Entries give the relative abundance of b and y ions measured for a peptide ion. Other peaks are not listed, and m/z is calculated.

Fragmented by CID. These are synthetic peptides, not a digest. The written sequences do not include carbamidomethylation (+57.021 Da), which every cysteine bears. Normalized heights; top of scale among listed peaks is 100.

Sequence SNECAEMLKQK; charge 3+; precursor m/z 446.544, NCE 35
[138.089] 1 "y2++" | [147.113] 1 "y1" | [202.082] 7 "b2"
[202.137] 7 "y3++" | [258.679] 1 "y4++" | [275.171] 1 "y2"
[324.199] 6 "y5++" | [331.125] 4 "b3" | [388.720] 4 "y6++"
[403.266] 1 "y3" | [424.239] 19 "y7++" | [491.155] 1 "b4"
[504.254] 30 "y8++" | [516.350] 1 "y4" | [532.231] 1 "b9++"
[562.193] 1 "b5" | [568.776] 100 "y9++" | [596.260] 2 "b10++"
[625.797] 10 "y10++" | [647.391] 1 "y5" | [691.235] 1 "b6"
[776.433] 1 "y6" | [822.276] 1 "b7" | [847.471] 1 "y7"
[935.360] 1 "b8" | [1007.501] 1 "y8" | [1063.455] 1 "b9"

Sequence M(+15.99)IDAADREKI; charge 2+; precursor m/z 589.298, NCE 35
[260.197] 12 "y2" | [261.127] 41 "b2" | [366.206] 2 "y6++"
[376.154] 54 "b3" | [389.239] 4 "y3" | [395.182] 1 "b7++"
[401.725] 9 "y7++" | [447.191] 22 "b4" | [459.238] 16 "y8++"
[459.703] 16 "b8++" | [515.780] 6 "y9++" | [518.228] 12 "b5"
[523.750] 79 "b9++" | [545.341] 75 "y4" | [633.255] 25 "b6"
[660.367] 27 "y5" | [731.405] 41 "y6" | [789.356] 12 "b7"
[802.442] 81 "y7" | [917.469] 100 "y8" | [918.399] 77 "b8"
[1030.553] 5 "y9" | [1046.494] 6 "b9"

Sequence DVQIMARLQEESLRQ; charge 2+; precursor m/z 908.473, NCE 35
[303.178] 1 "y2" | [343.161] 4 "b3" | [416.262] 1 "y3"
[445.222] 1 "y7++" | [456.245] 3 "b4" | [464.258] 1 "b8++"
[503.294] 10 "y4" | [528.287] 1 "b9++" | [579.815] 1 "y9++"
[587.286] 2 "b5" | [592.808] 1 "b10++" | [615.333] 3 "y10++"
[632.336] 13 "y5" | [657.330] 2 "b11++" | [658.323] 1 "b6"
[680.854] 2 "y11++" | [737.396] 3 "y12++" | [757.388] 1 "b13++"
[761.379] 4 "y6" | [801.425] 5 "y13++" | [814.424] 9 "b7"
[835.438] 42 "b14++" | [850.959] 100 "y14++" | [889.437] 7 "y7"
[927.508] 3 "b8" | [1002.521] 9 "y8" | [1055.567] 6 "b9"
[1158.623] 1 "y9" | [1184.609] 13 "b10" | [1229.660] 1 "y10"
[1313.652] 11 "b11" | [1360.700] 1 "y11" | [1400.684] 2 "b12"
[1473.784] 1 "y12" | [1513.768] 3 "b13" | [1601.843] 1 "y13"
[1669.869] 1 "b14" | [1700.911] 1 "y14"

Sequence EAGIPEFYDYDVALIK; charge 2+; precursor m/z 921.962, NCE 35
[258.108] 1 "b3" | [260.197] 1 "y2" | [371.193] 9 "b4"
[373.281] 1 "y3" | [444.318] 1 "y4" | [468.245] 1 "b5"
[468.755] 1 "y8++" | [543.386] 1 "y5" | [550.287] 1 "y9++"
[597.288] 1 "b6" | [658.413] 1 "y6" | [688.343] 1 "y11++"
[736.869] 100 "y12++" | [744.356] 2 "b7" | [821.477] 4 "y7"
[821.922] 4 "y14++" | [857.440] 1 "y15++" | [907.420] 1 "b8"
[936.504] 5 "y8" | [1022.447] 1 "b9" | [1099.567] 9 "y9"
[1185.510] 1 "b10" | [1246.635] 7 "y10" | [1300.537] 1 "b11"
[1375.678] 1 "y11" | [1399.605] 1 "b12" | [1470.642] 1 "b13"
[1472.731] 87 "y12" | [1583.726] 1 "b14" | [1585.815] 1 "y13"
[1642.836] 1 "y14" | [1696.810] 1 "b15"

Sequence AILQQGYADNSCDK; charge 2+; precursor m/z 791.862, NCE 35
[262.140] 1 "y2" | [298.213] 6 "b3" | [405.158] 1 "y7++"
[422.170] 7 "y3" | [426.271] 7 "b4" | [509.202] 17 "y4"
[515.201] 1 "y9++" | [554.330] 21 "b5" | [579.230] 2 "y10++"
[611.351] 8 "b6" | [623.245] 20 "y5" | [643.259] 33 "y11++"
[699.801] 100 "y12++" | [738.272] 36 "y6" | [756.343] 9 "y13++"
[774.414] 37 "b7" | [809.309] 48 "y7" | [845.452] 14 "b8"
[960.479] 10 "b9" | [972.373] 24 "y8" | [1029.394] 91 "y9"
[1074.521] 6 "b10" | [1157.453] 40 "y10" | [1161.553] 4 "b11"
[1285.511] 13 "y11" | [1321.584] 4 "b12" | [1398.595] 5 "y12"
[1436.611] 4 "b13"

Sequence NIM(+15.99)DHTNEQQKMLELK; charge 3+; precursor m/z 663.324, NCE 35
[195.123] 1 "y3++" | [228.134] 6 "b2" | [260.197] 24 "y2"
[314.131] 1 "b5++" | [317.186] 1 "y5++" | [375.170] 3 "b3"
[381.233] 1 "y6++" | [389.239] 4 "y3" | [421.677] 2 "b7++"
[445.262] 3 "y7++" | [486.198] 4 "b8++" | [490.197] 3 "b4"
[502.324] 14 "y4" | [509.292] 4 "y8++" | [550.227] 10 "b9++"
[614.257] 16 "b10++" | [627.255] 12 "b5" | [630.834] 21 "y10++"
[633.364] 19 "y5" | [678.304] 3 "b11++" | [681.358] 11 "y11++"
[728.303] 3 "b6" | [743.824] 6 "b12++" | [749.888] 25 "y12++"
[761.459] 11 "y6" | [800.366] 11 "b13++" | [807.401] 30 "y13++"
[842.346] 21 "b7" | [864.888] 83 "b14++" | [880.919] 100 "y14++"
[889.518] 8 "y7" | [921.430] 16 "b15++" | [937.461] 3 "y15++"
[971.389] 9 "b8" | [1017.576] 1 "y8" | [1099.447] 9 "b9"
[1146.619] 1 "y9" | [1227.506] 13 "b10" | [1260.662] 1 "y10"
[1355.601] 1 "b11" | [1361.709] 1 "y11" | [1599.725] 1 "b13"

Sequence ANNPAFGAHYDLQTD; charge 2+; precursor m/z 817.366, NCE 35
[235.092] 1 "y2" | [300.130] 6 "b3" | [363.151] 7 "y3"
[397.183] 4 "b4" | [446.196] 1 "y7++" | [468.220] 8 "b5"
[476.235] 5 "y4" | [510.225] 3 "y9++" | [522.238] 9 "b10++"
[583.759] 11 "y10++" | [591.262] 47 "y5" | [615.289] 9 "b6"
[619.278] 4 "y11++" | [636.294] 9 "b12++" | [667.804] 14 "y12++"
[672.310] 6 "b7" | [700.323] 82 "b13++" | [743.347] 24 "b8"
[750.847] 100 "b14++" | [754.325] 6 "y6" | [880.406] 9 "b9"
[891.384] 16 "y7" | [962.421] 5 "y8" | [1019.443] 30 "y9"
[1043.469] 6 "b10" | [1158.496] 18 "b11" | [1166.511] 17 "y10"
[1237.548] 3 "y11" | [1271.580] 34 "b12" | [1334.601] 23 "y12"
[1399.639] 19 "b13" | [1448.644] 2 "y13"

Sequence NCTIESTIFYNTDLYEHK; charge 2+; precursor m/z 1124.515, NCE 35
[376.129] 1 "b3" | [413.214] 3 "y3" | [489.213] 2 "b4"
[576.278] 9 "y4" | [618.255] 8 "b5" | [689.362] 16 "y5"
[705.287] 2 "b6" | [721.851] 1 "y11++" | [772.375] 1 "y12++"
[804.389] 8 "y6" | [806.335] 3 "b7" | [905.436] 11 "y7"
[919.419] 7 "b8" | [936.954] 7 "y15++" | [987.478] 7 "y16++"
[1019.479] 39 "y8" | [1066.487] 6 "b9" | [1182.543] 48 "y9"
[1229.551] 5 "b10" | [1329.611] 100 "y10" | [1343.594] 2 "b11"
[1442.695] 26 "y11" | [1444.641] 4 "b12" | [1543.743] 15 "y12"
[1559.668] 6 "b13" | [1630.775] 26 "y13" | [1759.817] 21 "y14"
[1835.816] 1 "b15" | [1872.901] 5 "y15" | [1964.858] 3 "b16"

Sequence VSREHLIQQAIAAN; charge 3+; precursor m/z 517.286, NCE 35
[172.108] 1 "b3++" | [187.108] 2 "b2" | [204.098] 4 "y2"
[275.135] 6 "y3" | [343.209] 1 "b3" | [361.701] 1 "b6++"
[388.219] 2 "y4" | [418.243] 1 "b7++" | [459.256] 1 "y5"
[472.251] 1 "b4" | [482.272] 1 "b8++" | [539.804] 1 "y10++"
[546.301] 1 "b9++" | [581.820] 8 "b10++" | [587.315] 1 "y6"
[604.325] 1 "y11++" | [609.310] 1 "b5" | [638.362] 34 "b11++"
[673.881] 37 "b12++" | [682.376] 1 "y12++" | [709.399] 100 "b13++"
[715.373] 1 "y7" | [722.394] 1 "b6" | [725.892] 1 "y13++"
[828.457] 1 "y8" | [835.478] 1 "b7" | [963.537] 1 "b8"

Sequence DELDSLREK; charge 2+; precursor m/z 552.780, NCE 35
[245.077] 52 "b2" | [273.174] 1 "y4++" | [276.155] 3 "y2"
[316.690] 11 "y5++" | [358.161] 10 "b3" | [374.203] 7 "y6++"
[415.206] 2 "b7++" | [430.745] 100 "y7++" | [432.257] 16 "y3"
[473.188] 14 "b4" | [479.727] 1 "b8++" | [495.267] 80 "y8++"
[545.341] 23 "y4" | [560.220] 1 "b5" | [632.373] 73 "y5"
[673.304] 1 "b6" | [747.400] 86 "y6" | [829.405] 11 "b7"
[860.484] 34 "y7" | [958.448] 15 "b8" | [989.526] 1 "y8"

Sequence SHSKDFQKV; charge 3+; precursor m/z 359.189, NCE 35
[118.086] 9 "y1" | [220.616] 1 "b4++" | [225.098] 43 "b2"
[246.181] 7 "y2" | [261.158] 7 "y4++" | [278.130] 23 "b5++"
[312.130] 10 "b3" | [318.671] 16 "y5++" | [351.664] 3 "b6++"
[374.240] 3 "y3" | [382.719] 5 "y6++" | [426.235] 100 "y7++"
[440.225] 6 "b4" | [479.741] 63 "b8++" | [494.764] 7 "y8++"
[521.308] 19 "y4" | [555.252] 1 "b5" | [636.335] 3 "y5"
[702.321] 1 "b6" | [830.379] 2 "b7"

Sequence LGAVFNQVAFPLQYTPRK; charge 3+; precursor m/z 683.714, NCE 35
[242.150] 6 "b3" | [251.161] 1 "y4++" | [303.214] 1 "y2"
[332.692] 1 "y5++" | [341.218] 5 "b4" | [396.722] 1 "y6++"
[400.267] 2 "y3" | [453.264] 1 "y7++" | [488.287] 4 "b5"
[501.314] 7 "y4" | [501.790] 7 "y8++" | [575.324] 14 "y9++"
[602.330] 2 "b6" | [610.843] 23 "y10++" | [660.377] 18 "y11++"
[664.378] 3 "y5" | [724.406] 9 "y12++" | [730.388] 2 "b7"
[781.428] 38 "y13++" | [792.436] 2 "y6" | [829.457] 2 "b8"
[854.962] 100 "y14++" | [900.494] 2 "b9" | [904.496] 20 "y15++"
[905.520] 7 "y7" | [940.015] 8 "y16++" | [952.015] 1 "b17++"
[968.526] 14 "y17++" | [1002.573] 3 "y8" | [1047.562] 2 "b10"
[1144.615] 1 "b11" | [1149.641] 2 "y9" | [1220.679] 1 "y10"
[1257.699] 1 "b12" | [1319.747] 1 "y11" | [1385.758] 1 "b13"

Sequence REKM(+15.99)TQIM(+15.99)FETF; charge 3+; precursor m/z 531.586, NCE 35
[166.086] 14 "y1" | [267.134] 17 "y2" | [281.144] 1 "b4++"
[286.151] 1 "b2" | [331.668] 1 "b5++" | [395.697] 2 "b6++"
[396.177] 2 "y3" | [414.246] 1 "b3" | [452.239] 4 "b7++"
[525.757] 28 "b8++" | [543.245] 2 "y4" | [561.281] 1 "b4"
[599.291] 7 "b9++" | [654.304] 1 "y10++" | [662.329] 1 "b5"
[663.813] 100 "b10++" | [690.280] 1 "y5" | [718.825] 1 "y11++"
[790.388] 1 "b6" | [803.364] 1 "y6" | [903.472] 1 "b7"
[931.423] 1 "y7" | [1032.471] 1 "y8" | [1050.507] 1 "b8"